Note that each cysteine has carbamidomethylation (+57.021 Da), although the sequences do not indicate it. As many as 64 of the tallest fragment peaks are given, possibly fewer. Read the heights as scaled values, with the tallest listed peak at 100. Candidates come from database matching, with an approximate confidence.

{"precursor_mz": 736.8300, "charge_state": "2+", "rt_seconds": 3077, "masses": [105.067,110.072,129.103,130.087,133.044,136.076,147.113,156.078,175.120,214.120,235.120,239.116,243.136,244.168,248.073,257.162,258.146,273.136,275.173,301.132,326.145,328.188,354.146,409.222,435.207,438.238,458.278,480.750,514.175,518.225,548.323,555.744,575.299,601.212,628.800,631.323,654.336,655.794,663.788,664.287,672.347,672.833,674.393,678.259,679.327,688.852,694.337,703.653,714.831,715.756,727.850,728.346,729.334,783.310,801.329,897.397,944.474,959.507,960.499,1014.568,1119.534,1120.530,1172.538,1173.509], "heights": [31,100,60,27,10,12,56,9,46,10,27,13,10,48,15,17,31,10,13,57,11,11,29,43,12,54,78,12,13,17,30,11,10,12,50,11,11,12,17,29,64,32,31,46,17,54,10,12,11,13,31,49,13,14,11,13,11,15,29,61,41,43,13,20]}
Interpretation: N[Deamidated]THCSSLPHYQK (almost certain)
PTMs: deamidation on N1
Explained intensity: 43%
Measured neutral mass: 1471.645 Da
Fragment assignments: 147.113 = y1 | 275.173 = y2 | 438.238 = y3 | 575.299 = y4 | 672.347 = y5 | 959.507 = y8 | 1119.534 = y9 | 628.800 = y10(2+) | 679.327 = y11(2+) | 354.146 = b3 | 514.175 = b4 | 601.212 = b5 | 801.329 = b7 | 518.225 = b9(2+) | 663.788 = b11(2+) | 129.103 = y1-18 | 130.087 = y1-17 | 257.162 = y2-18 | 258.146 = y2-17 | 783.310 = b7-18 | 326.145 = a3 | 110.072 = Imm-H | 133.044 = Imm-C(cam) | 136.076 = Imm-Y | 1120.530 = y9 iso1

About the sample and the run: The biological source of the sample is Homo sapiens. Sample conditions: material: cells; extract: HLA class I bound peptides (immunoprecipitation); fraction: SCX fraction 2. Acquired with HCD fragmentation.